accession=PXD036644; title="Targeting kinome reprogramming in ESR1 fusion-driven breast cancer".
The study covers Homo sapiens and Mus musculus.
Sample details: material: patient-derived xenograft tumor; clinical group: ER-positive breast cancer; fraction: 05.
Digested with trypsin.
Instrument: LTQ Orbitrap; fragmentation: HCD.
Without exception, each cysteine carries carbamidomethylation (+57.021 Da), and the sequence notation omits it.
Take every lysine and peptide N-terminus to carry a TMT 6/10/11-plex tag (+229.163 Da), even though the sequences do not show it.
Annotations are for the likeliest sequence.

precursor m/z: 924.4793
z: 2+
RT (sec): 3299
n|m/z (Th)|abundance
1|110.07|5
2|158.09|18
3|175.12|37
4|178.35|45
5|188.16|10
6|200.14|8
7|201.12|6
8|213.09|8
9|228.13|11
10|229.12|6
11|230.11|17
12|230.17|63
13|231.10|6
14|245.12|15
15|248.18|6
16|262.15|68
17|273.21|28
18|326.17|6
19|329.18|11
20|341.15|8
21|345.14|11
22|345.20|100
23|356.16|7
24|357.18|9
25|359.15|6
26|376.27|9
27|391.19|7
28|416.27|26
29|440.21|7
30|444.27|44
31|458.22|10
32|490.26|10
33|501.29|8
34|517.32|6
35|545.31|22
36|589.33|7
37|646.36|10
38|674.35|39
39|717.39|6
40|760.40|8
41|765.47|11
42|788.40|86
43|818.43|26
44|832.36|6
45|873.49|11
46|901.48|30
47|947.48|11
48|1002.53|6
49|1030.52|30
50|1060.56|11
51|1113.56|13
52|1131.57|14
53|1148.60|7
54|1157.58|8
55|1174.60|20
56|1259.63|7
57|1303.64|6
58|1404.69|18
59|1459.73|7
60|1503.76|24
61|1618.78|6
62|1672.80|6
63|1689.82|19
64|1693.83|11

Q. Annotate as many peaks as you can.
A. 175.12 is y1 +R; 262.15 is y2 +S; 391.19 is y3 +E; 490.26 is y4 +V; 589.33 is y5 +V; 717.39 is y6 +Q; 818.43 is y7 +T; 947.48 is y8 +E; 1060.56 is y9 +L; 1174.60 is y10 +N; 1303.64 is y11 +E; 1404.69 is y12 +T; 1503.76 is y13 +V; 345.20 is b1 +D; 444.27 is b2 +V; 545.31 is b3 +T; 674.35 is b4 +E; 788.40 is b5 +N; 901.48 is b6 +L; 1030.52 is b7 +E; 1131.57 is b8 +T; 1259.63 is b9 +Q; 158.09 is y1-NH3; 245.12 is y2-NH3; 1157.58 is y10-NH3; 1113.56 is b8-H2O; 416.27 is a2; 517.32 is a3; 646.36 is a4; 760.40 is a5; 873.49 is a6; 1002.53 is a7; 200.14 is internal NL-CO; 201.12 is internal VT; 213.09 is internal TE-H2O; 228.13 is internal NL; 229.12 is internal VE; 230.11 is internal TQ; 231.10 is internal TE; 329.18 is internal TQV; 341.15 is internal ETQ-H2O; 345.14 is internal TEN; 357.18 is internal ENL; 359.15 is internal ETQ; 458.22 is internal TENL; 230.17 is tag ion

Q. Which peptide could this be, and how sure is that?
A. DVTENLETQVVESR
Assignment confidence: 99%
Other possibilities: none found

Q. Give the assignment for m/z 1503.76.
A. The signal at m/z 1503.76 is annotated y13: the last 13 residues (VTENLETQVVESR), charge 1+.

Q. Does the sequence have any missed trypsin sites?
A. Zero.

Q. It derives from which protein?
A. Cyclic AMP-responsive element-binding protein 3-like protein 4 (CREB3L4, Q8TEY5, Homo sapiens), residues 342 to 355.